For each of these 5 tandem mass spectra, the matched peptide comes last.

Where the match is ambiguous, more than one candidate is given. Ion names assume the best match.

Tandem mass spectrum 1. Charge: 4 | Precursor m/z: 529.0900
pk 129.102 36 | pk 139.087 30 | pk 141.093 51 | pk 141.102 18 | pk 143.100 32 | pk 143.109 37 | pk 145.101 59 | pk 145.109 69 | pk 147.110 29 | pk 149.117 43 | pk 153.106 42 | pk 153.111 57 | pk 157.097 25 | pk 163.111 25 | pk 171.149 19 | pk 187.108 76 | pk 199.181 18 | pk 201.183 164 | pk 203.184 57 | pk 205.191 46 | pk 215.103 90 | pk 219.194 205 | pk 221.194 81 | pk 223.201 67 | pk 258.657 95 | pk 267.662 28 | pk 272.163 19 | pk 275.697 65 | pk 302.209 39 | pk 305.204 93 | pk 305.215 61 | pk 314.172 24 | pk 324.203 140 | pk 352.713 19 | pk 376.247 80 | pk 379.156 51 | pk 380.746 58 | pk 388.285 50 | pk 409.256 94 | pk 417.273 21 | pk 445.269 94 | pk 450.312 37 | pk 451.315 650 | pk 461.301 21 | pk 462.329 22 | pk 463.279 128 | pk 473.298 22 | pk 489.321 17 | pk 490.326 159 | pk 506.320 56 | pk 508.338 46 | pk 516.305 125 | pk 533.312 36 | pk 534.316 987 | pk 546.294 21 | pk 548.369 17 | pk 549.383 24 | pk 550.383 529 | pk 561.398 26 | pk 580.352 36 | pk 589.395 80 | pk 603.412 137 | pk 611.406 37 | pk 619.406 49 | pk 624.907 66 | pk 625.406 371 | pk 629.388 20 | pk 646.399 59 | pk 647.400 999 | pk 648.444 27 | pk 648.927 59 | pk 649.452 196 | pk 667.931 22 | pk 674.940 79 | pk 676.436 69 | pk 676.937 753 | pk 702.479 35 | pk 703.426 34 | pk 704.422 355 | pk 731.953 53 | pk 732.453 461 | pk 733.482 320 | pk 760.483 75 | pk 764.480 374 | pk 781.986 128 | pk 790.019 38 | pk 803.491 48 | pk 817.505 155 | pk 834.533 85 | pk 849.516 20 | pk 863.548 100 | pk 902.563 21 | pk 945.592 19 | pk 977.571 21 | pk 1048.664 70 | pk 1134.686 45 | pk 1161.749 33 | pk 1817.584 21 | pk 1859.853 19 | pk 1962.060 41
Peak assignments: 451.32 = y1 +K[+304.2054] | 550.38 = y2 +V | 275.70 = y2^2 | 649.45 = y3 +V | 764.48 = y4 +D | 863.55 = y5 +V | 676.94 = y7^2 +GK[+304.2054] | 733.48 = y8^2 +L | 489.32 = y8^3 | 790.02 = y9^2 +L | 376.25 = b1 +[+304.2054]-A | 463.28 = b2 +S | 534.32 = b3 +A | 647.40 = b4 +L | 760.48 = b5 +L | 817.51 = b6 +G | 625.41 = b7^2 +K[+304.2054] | 674.94 = b8^2 +V | 732.45 = b9^2 +D | 781.99 = b10^2 +V | 667.93 = y7-18^2 | 445.27 = b2-18 | 516.31 = b3-18 | 629.39 = b4-18 | 506.32 = a3 | 619.41 = a4 | 187.11 = internal VD-28 | 215.10 = internal VD | 272.16 = internal SAL | 314.17 = internal VDV | 462.33 = internal GK[+304.2054]-28 | 490.33 = internal GK[+304.2054] | 589.40 = internal GK[+304.2054]V | 603.41 = internal LGK[+304.2054] | 702.48 = internal LGK[+304.2054]V | 704.42 = internal GK[+304.2054]VD | 305.22 = whole tag
Candidate: [+304.2054]-ASALLGK[+304.2054]VDVVK[+304.2054] selected as M+1
Reliability: confident, 99%
Mods: an iTRAQ 8-plex tag on the N-terminus, an iTRAQ 8-plex tag on K7 and an iTRAQ 8-plex tag on K12

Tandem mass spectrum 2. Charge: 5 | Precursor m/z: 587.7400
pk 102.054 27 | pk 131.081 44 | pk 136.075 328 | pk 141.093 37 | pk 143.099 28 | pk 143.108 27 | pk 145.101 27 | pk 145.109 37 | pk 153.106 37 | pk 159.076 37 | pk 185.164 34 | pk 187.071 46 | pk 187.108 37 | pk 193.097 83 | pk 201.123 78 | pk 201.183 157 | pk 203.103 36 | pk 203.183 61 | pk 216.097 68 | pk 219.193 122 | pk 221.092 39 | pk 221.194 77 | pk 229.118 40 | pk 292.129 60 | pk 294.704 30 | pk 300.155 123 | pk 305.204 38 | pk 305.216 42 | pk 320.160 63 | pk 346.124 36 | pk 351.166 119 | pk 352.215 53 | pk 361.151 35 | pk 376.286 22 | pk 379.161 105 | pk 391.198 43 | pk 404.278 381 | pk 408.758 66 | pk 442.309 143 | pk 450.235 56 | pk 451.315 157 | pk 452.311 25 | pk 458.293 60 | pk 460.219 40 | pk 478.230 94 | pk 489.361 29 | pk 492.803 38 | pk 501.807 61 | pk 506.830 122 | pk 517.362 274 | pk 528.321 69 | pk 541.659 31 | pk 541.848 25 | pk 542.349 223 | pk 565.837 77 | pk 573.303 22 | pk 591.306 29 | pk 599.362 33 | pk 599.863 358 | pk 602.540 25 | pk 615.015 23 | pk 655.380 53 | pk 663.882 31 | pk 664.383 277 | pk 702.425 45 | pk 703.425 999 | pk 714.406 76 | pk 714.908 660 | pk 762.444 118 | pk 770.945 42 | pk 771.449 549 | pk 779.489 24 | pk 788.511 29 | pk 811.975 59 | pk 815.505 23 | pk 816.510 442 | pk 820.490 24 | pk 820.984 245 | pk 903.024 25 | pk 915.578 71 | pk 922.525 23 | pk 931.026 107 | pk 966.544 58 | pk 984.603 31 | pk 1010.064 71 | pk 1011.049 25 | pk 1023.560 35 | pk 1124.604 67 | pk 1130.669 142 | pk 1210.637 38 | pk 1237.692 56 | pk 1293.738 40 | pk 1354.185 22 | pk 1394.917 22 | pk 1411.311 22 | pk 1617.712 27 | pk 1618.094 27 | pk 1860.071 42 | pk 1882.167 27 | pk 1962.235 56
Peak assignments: 451.32 = y1 +K[+304.2054] | 442.31 = y2^2 +K[+304.2054] | 506.83 = y3^2 +E | 542.35 = y4^2 +A | 599.86 = y5^2 +D | 664.38 = y6^2 +E | 714.91 = y7^2 +T | 771.45 = y8^2 +L | 820.98 = y9^2 +V | 931.03 = y11^2 +GY | 966.54 = y12^2 +A | 1010.06 = y13^2 +S | 404.28 = b1 +[+304.2054]-V | 517.36 = b2 +L | 703.43 = b4 +AD | 816.51 = b5 +I | 915.58 = b6 +V | 1130.67 = b9 +SAG | 1293.74 = b10 +Y | 655.38 = y6-18^2 | 762.44 = y8-18^2 | 811.98 = y9-18^2 | 984.60 = b7-18 | 376.29 = a1 | 788.51 = a5 | 131.08 = internal SA-28 | 159.08 = internal SA | 187.07 = internal AD | 187.11 = internal VS | 193.10 = internal GY-28 | 201.12 = internal DI-28 | 216.10 = internal SAG | 221.09 = internal GY | 229.12 = internal DI | 292.13 = internal AGY | 300.16 = internal LAD | 320.16 = internal GYV | 346.12 = internal TED | 379.16 = internal SAGY | 391.20 = internal AGYV | 102.05 = immonium E | 136.08 = immonium Y | 305.22 = whole tag | 452.31 = y1 iso1
Candidate: [+304.2054]-VLADIVSAGYVLTEDAEK[+304.2054]K[+304.2054] selected as M+1
Reliability: confident, 99%
Mods: an iTRAQ 8-plex tag on the N-terminus, an iTRAQ 8-plex tag on K18 and an iTRAQ 8-plex tag on K19

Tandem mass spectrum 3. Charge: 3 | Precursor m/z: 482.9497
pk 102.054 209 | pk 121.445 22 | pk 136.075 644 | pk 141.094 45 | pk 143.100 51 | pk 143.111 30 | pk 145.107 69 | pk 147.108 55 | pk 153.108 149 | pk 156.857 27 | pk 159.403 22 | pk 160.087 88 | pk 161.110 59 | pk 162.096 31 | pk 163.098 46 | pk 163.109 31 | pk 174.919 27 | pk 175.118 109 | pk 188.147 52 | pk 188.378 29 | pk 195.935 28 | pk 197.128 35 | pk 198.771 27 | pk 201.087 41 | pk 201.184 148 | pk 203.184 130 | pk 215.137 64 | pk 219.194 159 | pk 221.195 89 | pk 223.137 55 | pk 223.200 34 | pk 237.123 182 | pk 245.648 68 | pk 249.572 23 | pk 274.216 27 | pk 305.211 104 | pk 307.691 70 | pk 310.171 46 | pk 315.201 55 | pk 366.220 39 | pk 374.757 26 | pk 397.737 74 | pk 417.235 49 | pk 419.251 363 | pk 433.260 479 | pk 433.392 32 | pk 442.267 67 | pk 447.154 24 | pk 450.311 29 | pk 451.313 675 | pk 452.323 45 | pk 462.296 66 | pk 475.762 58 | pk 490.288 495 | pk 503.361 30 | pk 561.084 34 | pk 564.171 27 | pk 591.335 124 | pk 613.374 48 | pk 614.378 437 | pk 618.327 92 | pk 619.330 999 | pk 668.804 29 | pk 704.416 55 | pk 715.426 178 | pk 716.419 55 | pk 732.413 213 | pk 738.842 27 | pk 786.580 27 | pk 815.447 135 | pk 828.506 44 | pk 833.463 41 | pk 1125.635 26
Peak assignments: 451.31 = y1 +K[+304.2054] | 614.38 = y2 +Y | 307.69 = y2^2 | 715.43 = y3 +T | 828.51 = y4 +L | 419.25 = b1 +[+304.2054]-N | 490.29 = b2 +A | 619.33 = b3 +E | 732.41 = b4 +L | 833.46 = b5 +T | 815.45 = b5-18 | 462.30 = a2 | 591.34 = a3 | 704.42 = a4 | 197.13 = internal LT-18 | 201.09 = internal AE | 215.14 = internal LT | 102.05 = immonium E | 136.08 = immonium Y | 305.21 = whole tag | 452.32 = y1 iso1 | 716.42 = y3 iso1
Candidate: [+304.2054]-NAELTYK[+304.2054]
Reliability: confident, 99%
Mods: an iTRAQ 8-plex tag on the N-terminus and an iTRAQ 8-plex tag on K7

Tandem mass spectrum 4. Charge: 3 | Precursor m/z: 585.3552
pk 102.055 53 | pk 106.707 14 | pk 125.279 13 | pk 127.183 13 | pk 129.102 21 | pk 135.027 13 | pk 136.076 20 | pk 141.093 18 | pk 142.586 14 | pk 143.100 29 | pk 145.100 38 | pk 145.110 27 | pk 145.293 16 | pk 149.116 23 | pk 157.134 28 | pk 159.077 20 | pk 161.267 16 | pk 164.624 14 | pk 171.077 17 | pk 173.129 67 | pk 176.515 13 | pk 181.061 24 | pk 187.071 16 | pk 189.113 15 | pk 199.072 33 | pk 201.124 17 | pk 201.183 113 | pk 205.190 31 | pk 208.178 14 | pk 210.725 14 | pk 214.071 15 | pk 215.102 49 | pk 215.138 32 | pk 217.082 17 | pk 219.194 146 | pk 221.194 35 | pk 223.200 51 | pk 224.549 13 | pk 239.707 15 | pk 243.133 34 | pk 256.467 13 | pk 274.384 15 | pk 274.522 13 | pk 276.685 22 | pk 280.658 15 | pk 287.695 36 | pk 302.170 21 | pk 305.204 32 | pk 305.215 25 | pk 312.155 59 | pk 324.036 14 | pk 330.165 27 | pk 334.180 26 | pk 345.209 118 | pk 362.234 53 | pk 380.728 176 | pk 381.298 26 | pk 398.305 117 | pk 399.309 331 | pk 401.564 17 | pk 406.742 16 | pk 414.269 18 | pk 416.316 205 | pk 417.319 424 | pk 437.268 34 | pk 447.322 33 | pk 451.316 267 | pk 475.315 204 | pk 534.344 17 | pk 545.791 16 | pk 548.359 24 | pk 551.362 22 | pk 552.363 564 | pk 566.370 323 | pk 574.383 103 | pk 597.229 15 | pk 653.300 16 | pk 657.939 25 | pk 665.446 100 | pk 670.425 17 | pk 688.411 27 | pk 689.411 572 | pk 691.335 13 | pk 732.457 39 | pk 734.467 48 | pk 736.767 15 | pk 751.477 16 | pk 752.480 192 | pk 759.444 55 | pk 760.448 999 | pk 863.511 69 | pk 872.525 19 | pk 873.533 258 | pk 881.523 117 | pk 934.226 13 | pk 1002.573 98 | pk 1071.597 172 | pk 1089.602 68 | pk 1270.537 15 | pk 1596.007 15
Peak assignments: 451.32 = y1 +K[+304.2054] | 552.36 = y2 +T | 276.69 = y2^2 | 665.45 = y3 +L | 752.48 = y4 +S | 881.52 = y5 +E | 362.23 = b1 +[+304.2054]-G | 475.32 = b2 +L | 574.38 = b3 +V | 689.41 = b4 +D | 760.45 = b5 +A | 873.53 = b6 +I | 1002.57 = b7 +E | 1089.60 = b8 +S | 734.47 = y4-18 | 863.51 = y5-18 | 1071.60 = b8-18 | 447.32 = a2 | 732.46 = a5 | 159.08 = internal DA-28 | 173.13 = internal SL-28 | 187.07 = internal DA | 199.07 = internal ES-18 | 201.12 = internal SL | 215.10 = internal VD | 215.14 = internal LT | 217.08 = internal ES | 243.13 = internal IE | 302.17 = internal SLT | 312.16 = internal IES-18 | 330.17 = internal IES | 102.06 = immonium E | 305.22 = whole tag
Candidate: [+304.2054]-GLVDAIESLTK[+304.2054]
Reliability: confident, 99%
Mods: an iTRAQ 8-plex tag on the N-terminus and an iTRAQ 8-plex tag on K11

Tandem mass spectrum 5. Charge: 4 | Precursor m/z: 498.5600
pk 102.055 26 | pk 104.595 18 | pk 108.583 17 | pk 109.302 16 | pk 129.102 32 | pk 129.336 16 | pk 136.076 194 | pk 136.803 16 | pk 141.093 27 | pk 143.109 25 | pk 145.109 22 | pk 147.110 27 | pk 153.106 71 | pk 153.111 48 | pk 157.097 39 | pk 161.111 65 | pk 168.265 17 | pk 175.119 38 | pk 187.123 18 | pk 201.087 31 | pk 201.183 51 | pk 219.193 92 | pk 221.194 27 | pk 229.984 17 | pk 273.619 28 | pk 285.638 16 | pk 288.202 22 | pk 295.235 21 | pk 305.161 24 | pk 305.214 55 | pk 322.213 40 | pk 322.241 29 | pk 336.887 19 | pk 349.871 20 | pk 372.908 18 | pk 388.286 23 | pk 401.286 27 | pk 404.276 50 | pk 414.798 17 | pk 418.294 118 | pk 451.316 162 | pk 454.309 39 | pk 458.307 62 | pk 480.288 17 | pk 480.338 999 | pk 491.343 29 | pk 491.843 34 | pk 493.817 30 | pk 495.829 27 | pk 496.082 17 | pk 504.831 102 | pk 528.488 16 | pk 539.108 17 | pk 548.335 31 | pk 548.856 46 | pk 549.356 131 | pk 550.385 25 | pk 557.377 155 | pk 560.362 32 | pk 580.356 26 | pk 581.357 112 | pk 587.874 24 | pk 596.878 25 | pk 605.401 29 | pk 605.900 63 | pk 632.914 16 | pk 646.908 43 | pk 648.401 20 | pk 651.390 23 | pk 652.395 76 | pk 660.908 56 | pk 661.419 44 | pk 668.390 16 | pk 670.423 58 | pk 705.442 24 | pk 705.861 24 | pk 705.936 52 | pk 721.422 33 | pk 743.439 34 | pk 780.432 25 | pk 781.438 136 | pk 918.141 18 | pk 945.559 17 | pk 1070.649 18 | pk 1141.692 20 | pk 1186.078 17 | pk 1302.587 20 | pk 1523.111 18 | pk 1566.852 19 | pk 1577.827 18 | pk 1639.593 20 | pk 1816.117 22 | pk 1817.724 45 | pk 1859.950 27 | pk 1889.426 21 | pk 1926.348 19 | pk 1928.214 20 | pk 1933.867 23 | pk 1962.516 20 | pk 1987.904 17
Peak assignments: 451.32 = y1 +K[+304.2054] | 550.39 = y2 +V | 491.84 = y3^2 +K[+304.2054] | 549.36 = y4^2 +D | 605.90 = y5^2 +I | 404.28 = y5^3 | 670.42 = y6^2 +E | 705.94 = y7^2 +A | 418.29 = b1 +[+304.2054]-L | 581.36 = b2 +Y | 652.40 = b3 +A | 781.44 = b4 +E | 721.42 = b7^2 +IDK[+304.2054] | 661.42 = y6-18^2 | 102.06 = immonium E | 136.08 = immonium Y | 305.21 = whole tag
Candidate: [+304.2054]-LYAEIDK[+304.2054]VK[+304.2054]
Reliability: confident, 99%
Mods: an iTRAQ 8-plex tag on the N-terminus, an iTRAQ 8-plex tag on K7 and an iTRAQ 8-plex tag on K9

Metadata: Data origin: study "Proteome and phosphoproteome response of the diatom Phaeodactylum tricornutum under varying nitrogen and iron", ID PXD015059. Source species: Phaeodactylum tricornutum. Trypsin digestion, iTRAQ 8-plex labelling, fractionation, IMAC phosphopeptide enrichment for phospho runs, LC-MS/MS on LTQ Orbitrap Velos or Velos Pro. Source instrument: LTQ Orbitrap Velos.